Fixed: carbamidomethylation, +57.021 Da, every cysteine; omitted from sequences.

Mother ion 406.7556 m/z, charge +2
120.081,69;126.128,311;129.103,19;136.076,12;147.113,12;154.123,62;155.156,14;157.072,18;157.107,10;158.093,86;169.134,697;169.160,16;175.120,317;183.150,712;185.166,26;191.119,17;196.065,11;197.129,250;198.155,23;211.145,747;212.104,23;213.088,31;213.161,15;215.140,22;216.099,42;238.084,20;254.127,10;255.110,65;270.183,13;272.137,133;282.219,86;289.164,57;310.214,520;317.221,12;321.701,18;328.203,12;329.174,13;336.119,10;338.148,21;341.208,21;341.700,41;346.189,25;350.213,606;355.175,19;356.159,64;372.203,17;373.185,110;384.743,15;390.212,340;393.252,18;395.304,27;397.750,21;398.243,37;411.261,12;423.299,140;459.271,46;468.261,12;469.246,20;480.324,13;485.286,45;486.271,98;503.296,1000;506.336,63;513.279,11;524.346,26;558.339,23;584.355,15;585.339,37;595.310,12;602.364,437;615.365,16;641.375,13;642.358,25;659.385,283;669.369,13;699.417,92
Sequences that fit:
  IPVLSQR (prob. 98%)
Chemical formula: C36H65N11O10 | Theoretical neutral mass: 811.4916 Da | Error: +6.2 ppm | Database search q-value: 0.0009 | Organism: Mus musculus | Neutral mass: 811.497 Da | Order not shown by the fragments: S5-Q6
Explained peaks: y1 175.120, y3 390.212, y4 503.296, y5 602.364, y6 699.417, y6++ 350.213, b2 211.145, b3 310.214, b4 423.299, y1-H2O 157.107, y1-NH3 158.093, y3-H2O 372.203, y3-NH3 373.185, y4-H2O 485.286, y4-NH3 486.271, y5-H2O 584.355, y5-NH3 585.339, y6-H2O++ 341.208, y6-NH3++ 341.700, a2 183.150, a3 282.219, a4 395.304, parent-H2O++ 397.750, parent-NH3++ 398.243, int PV-CO 169.134, int VL-CO 185.166, int PV 197.129, int VL 213.161, int SQ 216.099

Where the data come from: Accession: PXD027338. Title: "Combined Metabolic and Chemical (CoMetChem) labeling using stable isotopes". The specimen is from Mus musculus. Sample conditions: strain: RAW 264.7; material: histones from macrophage cell nuclei; extract: acid extraction, chemical acetylation with 13C4,D6-acetic anhydride, tryptic digest; method: nano-LC-MS/MS, Orbitrap, DDA with inclusion list. The proteins were cleaved with trypsin. MS/MS fragmentation: HCD.